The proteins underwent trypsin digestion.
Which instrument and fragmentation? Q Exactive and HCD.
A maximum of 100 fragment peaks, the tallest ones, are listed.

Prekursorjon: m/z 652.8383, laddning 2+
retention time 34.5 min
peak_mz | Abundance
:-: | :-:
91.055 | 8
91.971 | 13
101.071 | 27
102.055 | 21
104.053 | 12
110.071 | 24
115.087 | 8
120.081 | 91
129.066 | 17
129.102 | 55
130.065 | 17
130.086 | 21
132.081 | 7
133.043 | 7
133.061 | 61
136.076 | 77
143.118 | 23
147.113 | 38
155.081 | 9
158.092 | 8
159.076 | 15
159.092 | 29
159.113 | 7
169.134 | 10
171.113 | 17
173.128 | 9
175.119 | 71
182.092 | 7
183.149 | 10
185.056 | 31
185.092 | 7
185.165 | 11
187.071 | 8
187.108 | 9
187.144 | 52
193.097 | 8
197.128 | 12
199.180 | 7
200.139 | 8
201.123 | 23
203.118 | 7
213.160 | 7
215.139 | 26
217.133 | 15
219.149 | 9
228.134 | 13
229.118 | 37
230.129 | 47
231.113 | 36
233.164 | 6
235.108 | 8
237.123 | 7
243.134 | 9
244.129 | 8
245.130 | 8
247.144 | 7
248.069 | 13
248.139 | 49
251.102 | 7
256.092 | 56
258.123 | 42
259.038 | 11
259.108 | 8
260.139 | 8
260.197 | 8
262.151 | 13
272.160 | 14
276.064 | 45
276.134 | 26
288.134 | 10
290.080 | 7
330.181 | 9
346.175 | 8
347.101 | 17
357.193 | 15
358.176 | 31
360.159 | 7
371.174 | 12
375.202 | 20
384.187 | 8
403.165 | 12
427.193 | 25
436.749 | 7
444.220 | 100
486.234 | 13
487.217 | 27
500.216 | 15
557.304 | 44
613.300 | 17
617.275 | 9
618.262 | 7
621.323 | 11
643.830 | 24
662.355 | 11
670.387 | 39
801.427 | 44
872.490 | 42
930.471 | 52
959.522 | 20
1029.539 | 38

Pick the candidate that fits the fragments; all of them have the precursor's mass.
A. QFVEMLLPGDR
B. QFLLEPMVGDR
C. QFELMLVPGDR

QFVEMLLPGDR, option A.

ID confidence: 99%
Identified fragments: 101.071 a1, 102.055 imm E, 104.053 imm M, 120.081 imm F, 158.092 y1-NH3, 175.119 y1, 248.139 a2, 258.123 b2-H2O, 259.108 b2-NH3, 276.134 b2, 357.193 b3-H2O, 358.176 b3-NH3, 360.159 internal-VEM, 375.202 b3, 427.193 y4-NH3, 444.220 y4, 486.234 b4-H2O, 487.217 b4-NH3, 557.304 y5, 617.275 b5-H2O, 618.262 b5-NH3, 643.830 precursor-H2O 2+, 670.387 y6, 801.427 y7, 930.471 y8, 1029.539 y9
Apparently also in the isolation window: DC(cam)ASPLC(cam)ELIK, 2+, precursor 653.31. Ions: 147.113 y1, 260.197 y2, 276.064 b2, 347.101 b3, 662.355 y5, 872.490 y7, 959.522 y8